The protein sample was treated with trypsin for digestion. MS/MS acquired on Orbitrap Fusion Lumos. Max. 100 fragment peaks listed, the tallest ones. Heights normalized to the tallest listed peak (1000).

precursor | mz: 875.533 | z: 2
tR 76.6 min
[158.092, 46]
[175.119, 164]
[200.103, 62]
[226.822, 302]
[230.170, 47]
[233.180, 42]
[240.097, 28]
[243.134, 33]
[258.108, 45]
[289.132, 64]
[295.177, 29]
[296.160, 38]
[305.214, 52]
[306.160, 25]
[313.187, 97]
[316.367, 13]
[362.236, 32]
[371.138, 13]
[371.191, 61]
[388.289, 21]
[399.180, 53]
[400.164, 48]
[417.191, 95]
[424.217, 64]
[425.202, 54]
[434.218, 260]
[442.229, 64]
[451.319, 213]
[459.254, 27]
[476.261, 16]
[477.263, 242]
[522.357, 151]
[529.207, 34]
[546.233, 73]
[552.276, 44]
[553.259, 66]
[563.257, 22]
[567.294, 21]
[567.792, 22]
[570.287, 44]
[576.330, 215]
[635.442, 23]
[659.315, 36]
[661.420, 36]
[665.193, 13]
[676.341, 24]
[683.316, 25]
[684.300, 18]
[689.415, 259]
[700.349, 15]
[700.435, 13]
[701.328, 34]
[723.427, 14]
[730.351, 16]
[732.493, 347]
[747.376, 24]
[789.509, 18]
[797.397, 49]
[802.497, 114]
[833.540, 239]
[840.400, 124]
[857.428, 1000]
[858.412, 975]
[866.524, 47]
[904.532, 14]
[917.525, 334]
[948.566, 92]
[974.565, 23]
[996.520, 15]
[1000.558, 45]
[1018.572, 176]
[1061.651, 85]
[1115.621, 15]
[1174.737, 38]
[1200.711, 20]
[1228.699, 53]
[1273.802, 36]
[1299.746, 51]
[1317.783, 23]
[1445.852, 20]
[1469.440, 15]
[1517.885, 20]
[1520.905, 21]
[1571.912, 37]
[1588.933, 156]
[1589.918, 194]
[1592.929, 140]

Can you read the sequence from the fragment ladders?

Since the precursor at m/z 875.533 has charge 2+, its neutral mass is 1749.051 Da.

y series (read from the C-terminus; start 19.018, water plus a proton):
y1 451.319: +432.301 = K(+304.21)
y2 522.357: +71.038 = A
y3 635.442: +113.085 = L/I
y4 732.493: +97.051 = P
y5 833.540: +101.047 = T
y6 948.566: +115.026 = D
y7 1061.651: +113.085 = L/I
y8 1174.737: +113.086 = L/I
y9 1273.802: +99.065 = V
Remaining mass between the last y ion and MH+: 476.26 = tentatively D + G, after taking off the terminal +304.21, order unknown

b ions in order from the N-terminus, measured from a proton (1.007):
b1 362.236: +361.229 = G with the terminal +304.21
b2 477.263: +115.027 = D
b3 576.330: +99.067 = V
b4 689.415: +113.085 = L/I
b5 802.497: +113.082 = L/I
b6 917.525: +115.028 = D
b7 1018.572: +101.047 = T
b8 1115.621: +97.049 = P
b9 1228.699: +113.078 = L/I
b10 1299.746: +71.047 = A
Interval from the last b ion to the full peptide (MH+ less H2O): 432.30 = K(+304.21)

Matched to [+304.2071]-GDVILDTPLAK[+304.2071], 1749.053 Da calc. These steps cannot tell L from I.

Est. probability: 99%
Identified fragments: y4 = 732.493, b6 = 917.525, b4 = 689.415, b2 = 477.263, y5 = 833.540, b3 = 576.330, y1 = 451.319, b7 = 1018.572, y2 = 522.357, b5 = 802.497, y6 = 948.566, y7 = 1061.651, b9 = 1228.699, intact tag = 305.214, b10 = 1299.746, parent-18^2 = 866.524, b7-18 = 1000.558, y8 = 1174.737, a4 = 661.420, y9 = 1273.802, b1 = 362.236, b2-18 = 459.254, y3 = 635.442, a9 = 1200.711, b8 = 1115.621